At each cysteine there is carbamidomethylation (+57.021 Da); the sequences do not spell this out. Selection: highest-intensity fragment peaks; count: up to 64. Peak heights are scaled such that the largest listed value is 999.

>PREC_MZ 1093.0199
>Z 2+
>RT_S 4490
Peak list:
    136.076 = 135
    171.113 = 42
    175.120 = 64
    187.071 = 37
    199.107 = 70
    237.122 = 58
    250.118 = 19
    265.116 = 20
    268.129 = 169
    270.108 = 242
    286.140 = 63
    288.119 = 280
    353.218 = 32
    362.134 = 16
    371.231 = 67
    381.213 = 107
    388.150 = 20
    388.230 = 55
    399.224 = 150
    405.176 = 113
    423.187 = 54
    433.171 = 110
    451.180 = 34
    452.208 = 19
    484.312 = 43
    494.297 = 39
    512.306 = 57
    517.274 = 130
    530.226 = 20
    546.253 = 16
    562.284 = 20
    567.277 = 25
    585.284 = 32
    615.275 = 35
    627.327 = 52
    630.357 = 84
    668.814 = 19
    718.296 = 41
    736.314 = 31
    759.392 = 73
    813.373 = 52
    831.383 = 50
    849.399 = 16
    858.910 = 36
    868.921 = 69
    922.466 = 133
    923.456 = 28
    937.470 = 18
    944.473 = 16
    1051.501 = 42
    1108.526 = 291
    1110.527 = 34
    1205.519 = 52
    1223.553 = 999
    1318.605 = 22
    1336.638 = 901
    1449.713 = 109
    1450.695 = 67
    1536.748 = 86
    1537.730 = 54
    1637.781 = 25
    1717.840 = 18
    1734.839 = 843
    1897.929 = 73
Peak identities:
* 175.120 = y1 +R
* 388.230 = y3 +NV
* 517.274 = y4 +E
* 630.357 = y5 +I
* 759.392 = y6 +E
* 922.466 = y7 +Y
* 1051.501 = y8 +E
* 1108.526 = y9 +G
* 1223.553 = y10 +N(deam)
* 1336.638 = y11 +L
* 668.814 = y11^2
* 1449.713 = y12 +I
* 1536.748 = y13 +S
* 1637.781 = y14 +T
* 1734.839 = y15 +P
* 1897.929 = y16 +Y
* 187.071 = b2 +AD
* 288.119 = b3 +T
* 451.180 = b4 +Y
* 736.314 = b7 +PTS
* 849.399 = b8 +I
* 546.253 = y9-17^2
* 1205.519 = y10-18
* 1318.605 = y11-18
* 1717.840 = y15-17
* 858.910 = y15-18^2
* 270.108 = b3-18
* 433.171 = b4-18
* 530.226 = b5-18
* 718.296 = b7-18
* 831.383 = b8-18
* 944.473 = b9-18
* 423.187 = a4
* 171.113 = internal-PT-28
* 199.107 = internal-PT
* 237.122 = internal-TY-28
* 265.116 = internal-TY
* 268.129 = internal-PTS-18
* 286.140 = internal-PTS
* 399.224 = internal-PTSI
* 512.306 = internal-PTSIL
* 136.076 = immonium Y
Top candidate: ADTYPTSILN(deam)GEYEIENVR
Conf.: secure
PTMs: deamidation on N10
Molecular formula: C95H145N23O36
Monoisotopic mass: 2184.0223 Da
Mass error: +1.4 ppm
Matched intensity: 86%
Bond coverage: 16 of 18
Source protein: AT28824p (Pgm2a, Q86NU8)
Position in protein: 531-549
Measured neutral mass: 2184.025 Da

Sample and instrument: The sample is from Drosophila melanogaster. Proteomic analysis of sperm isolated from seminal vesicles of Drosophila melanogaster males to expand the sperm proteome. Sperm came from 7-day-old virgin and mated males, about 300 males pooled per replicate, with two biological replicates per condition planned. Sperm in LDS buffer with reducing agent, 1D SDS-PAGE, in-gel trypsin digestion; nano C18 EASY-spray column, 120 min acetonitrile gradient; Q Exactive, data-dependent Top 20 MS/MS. The sample: strain: w1118; material: sperm from seminal vesicles; time: 7 days old; medium: cornmeal medium. Protein cleavage by trypsin. Instrument used: Q Exactive.